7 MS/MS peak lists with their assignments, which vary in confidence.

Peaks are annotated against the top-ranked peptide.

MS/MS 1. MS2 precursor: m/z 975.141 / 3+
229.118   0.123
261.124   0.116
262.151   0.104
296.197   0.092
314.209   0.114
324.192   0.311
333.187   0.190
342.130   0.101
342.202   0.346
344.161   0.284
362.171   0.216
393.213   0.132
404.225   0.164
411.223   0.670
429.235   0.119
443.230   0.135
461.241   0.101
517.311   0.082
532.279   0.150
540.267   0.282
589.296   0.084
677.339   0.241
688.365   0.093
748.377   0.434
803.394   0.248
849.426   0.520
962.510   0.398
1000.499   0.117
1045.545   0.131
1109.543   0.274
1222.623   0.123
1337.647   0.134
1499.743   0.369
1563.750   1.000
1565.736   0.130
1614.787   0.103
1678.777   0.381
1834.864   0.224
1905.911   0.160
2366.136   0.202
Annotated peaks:
229.118  b(2)
261.124  internal-PY
262.151  y(2)
314.209  a(3)
324.192  b(3)-H2O
333.187  y(3)
342.130  internal-DPE
342.202  b(3)
344.161  internal-PYT-H2O
362.171  internal-PYT
404.225  y(4)
411.223  b(4)-H2O
429.235  b(4)
461.241  internal-PYTV
517.311  y(5)
532.279  internal-PYTVA
540.267  b(5)-H2O
589.296  internal-PYTVAG
677.339  y(6)
748.377  y(7)
849.426  y(8)
962.510  y(9)
1000.499  b(9)-H2O
1045.545  y(10)-CH4SO
1109.543  y(10)
1222.623  y(11)
1337.647  y(12)
1499.743  y(14)-CH4SO
1563.750  y(14)
1614.787  y(15)-CH4SO
1678.777  y(15)
1834.864  y(17)
1905.911  y(18)
2366.136  y(22)
Hits:
* (fo)-LSLSEPYTVAGVDPEDLM(ox)LTAC(cam)LAASR (0.60)
* LS(fo)LSEPYTVAGVDPEDLM(ox)LTAC(cam)LAASR (0.25)

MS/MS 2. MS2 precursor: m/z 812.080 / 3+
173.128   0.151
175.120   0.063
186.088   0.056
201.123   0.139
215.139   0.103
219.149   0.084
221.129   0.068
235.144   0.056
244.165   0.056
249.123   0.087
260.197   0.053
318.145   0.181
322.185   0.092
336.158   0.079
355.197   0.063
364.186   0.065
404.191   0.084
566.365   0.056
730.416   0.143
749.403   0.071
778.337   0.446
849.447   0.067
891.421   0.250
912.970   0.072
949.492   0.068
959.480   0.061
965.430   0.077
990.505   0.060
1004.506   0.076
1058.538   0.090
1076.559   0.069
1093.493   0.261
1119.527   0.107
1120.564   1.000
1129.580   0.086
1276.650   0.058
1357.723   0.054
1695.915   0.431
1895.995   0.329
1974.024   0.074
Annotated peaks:
186.088  b(2)
244.165  y(2)
355.197  y(3)-H2O
730.416  y(6)
849.447  y(15)++
959.480  y(8)
965.430  b(8)
1058.538  y(9)
1093.493  b(9)
1129.580  y(10)
Hits:
* NAIEH(cam)DDIQIVAVNDPFIEPK (0.20)
* NAIE(cam)HDDIQIVAVNDPFIEPK (0.05)
* NAIEHD(cam)DIQIVAVNDPFIEPK (0.05)
* NAIEHDD(cam)IQIVAVNDPFIEPK (0.05)

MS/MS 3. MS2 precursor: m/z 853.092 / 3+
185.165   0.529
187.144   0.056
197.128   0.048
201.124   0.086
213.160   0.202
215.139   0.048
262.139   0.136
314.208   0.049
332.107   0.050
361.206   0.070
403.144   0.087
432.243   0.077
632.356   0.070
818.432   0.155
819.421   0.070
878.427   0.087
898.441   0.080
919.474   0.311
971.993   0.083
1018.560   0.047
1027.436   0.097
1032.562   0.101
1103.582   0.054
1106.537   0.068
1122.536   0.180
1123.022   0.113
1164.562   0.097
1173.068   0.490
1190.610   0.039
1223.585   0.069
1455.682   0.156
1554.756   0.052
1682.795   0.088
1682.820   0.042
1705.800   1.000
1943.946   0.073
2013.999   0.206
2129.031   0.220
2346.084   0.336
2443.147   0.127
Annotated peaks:
185.165  a(2)
187.144  internal-LT-CO
197.128  internal-LT-H2O
201.124  internal-VT
213.160  b(2)
215.139  internal-LT
262.139  y(2)
314.208  b(3)
332.107  internal-TDD
361.206  y(3)
403.144  internal-TDDA
432.243  y(4)
632.356  y(6)
818.432  y(8)
898.441  y(17)++
919.474  y(9)
971.993  y(18)++
1032.562  y(10)
1103.582  y(11)
1122.536  y(21)++
1164.562  y(22)-NH3++
1173.068  y(22)++
1190.610  y(12)
1455.682  y(14)
1554.756  y(15)
1682.820  y(16)
2013.999  y(19)
2129.031  y(20)
Hits:
* IVTDDAFLQVDQSALTGESLAVDK plus a sodium ion in place of a proton (+21.982 Da), site not determined (0.90)

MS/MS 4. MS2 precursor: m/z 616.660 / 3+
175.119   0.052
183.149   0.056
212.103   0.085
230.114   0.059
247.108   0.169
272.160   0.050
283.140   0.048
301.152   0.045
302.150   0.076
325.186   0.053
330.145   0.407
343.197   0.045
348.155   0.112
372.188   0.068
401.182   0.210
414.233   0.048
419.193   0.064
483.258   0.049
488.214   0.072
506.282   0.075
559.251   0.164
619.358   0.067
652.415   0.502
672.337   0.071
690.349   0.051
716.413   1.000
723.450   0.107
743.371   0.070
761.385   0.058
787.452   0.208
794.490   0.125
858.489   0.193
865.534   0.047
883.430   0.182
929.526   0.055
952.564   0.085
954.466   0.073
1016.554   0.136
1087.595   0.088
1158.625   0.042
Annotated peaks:
175.119  y(1)
212.103  internal-ASA-H2O
230.114  internal-ASA
247.108  b(2)
272.160  internal-SAL
301.152  internal-AASA
330.145  b(3)-H2O
343.197  internal-ASAL
348.155  b(3)
401.182  b(4)-H2O
419.193  b(4)
488.214  b(5)-H2O
506.282  y(4)
559.251  b(6)-H2O
619.358  y(5)
652.415  y(6)-CH4SO
672.337  b(7)-H2O
690.349  b(7)
716.413  y(6)
723.450  y(7)-CH4SO
743.371  b(8)-H2O
761.385  b(8)
787.452  y(7)
794.490  y(8)-CH4SO
858.489  y(8)
929.526  y(9)
952.564  y(10)-CH4SO
1016.554  y(10)
1087.595  y(11)
1158.625  y(12)
Hits:
* (fo)-FATASALAASAAAPLLM(ox)AR (0.80)

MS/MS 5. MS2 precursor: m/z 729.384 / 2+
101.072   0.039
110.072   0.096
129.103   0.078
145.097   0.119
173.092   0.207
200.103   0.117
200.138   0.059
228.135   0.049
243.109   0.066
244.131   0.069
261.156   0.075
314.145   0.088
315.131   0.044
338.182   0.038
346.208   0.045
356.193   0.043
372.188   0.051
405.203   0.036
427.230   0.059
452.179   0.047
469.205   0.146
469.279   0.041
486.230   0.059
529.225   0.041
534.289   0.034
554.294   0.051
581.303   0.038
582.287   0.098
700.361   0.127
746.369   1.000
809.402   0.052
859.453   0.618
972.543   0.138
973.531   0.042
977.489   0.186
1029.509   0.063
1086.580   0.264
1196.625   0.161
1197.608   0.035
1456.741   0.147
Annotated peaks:
101.072  imm Q
129.103  y(1)-H2O
145.097  a(2)
173.092  b(2)
200.103  internal-AQ
200.138  y(2)-H2O
228.135  internal-NI
243.109  internal-QN
244.131  b(3)
314.145  internal-AQN
346.208  y(4)
356.193  internal-QNI
372.188  b(4)
427.230  internal-AQNI
469.205  b(5)-NH3
469.279  internal-QNII
486.230  b(5)
529.225  internal-PS(fo)STGA
534.289  y(6)
581.303  b(6)-H2O
582.287  b(6)-NH3
746.369  y(8)
859.453  y(9)
972.543  y(10)
1086.580  y(11)
1196.625  y(12)-H2O
1197.608  y(12)-NH3
Hits:
* TAAQNIIPS(fo)STGAAK (0.80)

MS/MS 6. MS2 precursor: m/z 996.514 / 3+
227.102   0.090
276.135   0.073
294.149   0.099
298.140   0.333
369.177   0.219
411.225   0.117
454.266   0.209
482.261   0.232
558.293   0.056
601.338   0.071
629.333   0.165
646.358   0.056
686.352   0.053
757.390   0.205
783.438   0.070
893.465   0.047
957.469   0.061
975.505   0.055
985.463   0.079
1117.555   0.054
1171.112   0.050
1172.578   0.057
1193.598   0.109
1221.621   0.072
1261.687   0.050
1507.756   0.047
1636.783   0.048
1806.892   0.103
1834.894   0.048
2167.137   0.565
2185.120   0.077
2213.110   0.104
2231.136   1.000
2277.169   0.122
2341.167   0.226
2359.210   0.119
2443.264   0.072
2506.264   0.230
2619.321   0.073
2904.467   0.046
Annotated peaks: no assignments
Hits: not identified

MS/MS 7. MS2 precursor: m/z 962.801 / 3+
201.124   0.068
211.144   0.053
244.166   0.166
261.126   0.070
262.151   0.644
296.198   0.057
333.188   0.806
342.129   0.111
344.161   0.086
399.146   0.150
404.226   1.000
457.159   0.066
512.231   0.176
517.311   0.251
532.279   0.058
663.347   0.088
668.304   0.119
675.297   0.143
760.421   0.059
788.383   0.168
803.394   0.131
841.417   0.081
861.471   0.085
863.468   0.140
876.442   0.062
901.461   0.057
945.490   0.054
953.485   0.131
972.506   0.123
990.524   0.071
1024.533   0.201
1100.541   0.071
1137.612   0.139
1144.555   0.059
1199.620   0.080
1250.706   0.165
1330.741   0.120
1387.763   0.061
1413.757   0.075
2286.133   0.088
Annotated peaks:
201.124  b(2)
261.126  internal-PY
262.151  y(2)
296.198  b(3)-H2O
333.188  y(3)
342.129  internal-DPE
404.226  y(4)
457.159  internal-DPED
517.311  y(5)
532.279  internal-PYTVA
668.304  y(6)
972.506  b(9)-H2O
990.524  b(9)
Hits:
* LSLSEPYTVAGVDPEDLM(ox)LTAC(triox)LAASR (0.40)

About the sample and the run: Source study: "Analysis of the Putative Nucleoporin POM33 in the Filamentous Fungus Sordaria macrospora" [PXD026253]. The sample was prepared from Sordaria macrospora. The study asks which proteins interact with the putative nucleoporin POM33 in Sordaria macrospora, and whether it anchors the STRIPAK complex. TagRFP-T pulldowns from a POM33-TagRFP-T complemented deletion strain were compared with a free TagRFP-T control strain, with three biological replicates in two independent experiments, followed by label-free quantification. Digested with trypsin. The data come from Q Exactive HF. Charge deconvolution was applied to those fragments whose charge was readable.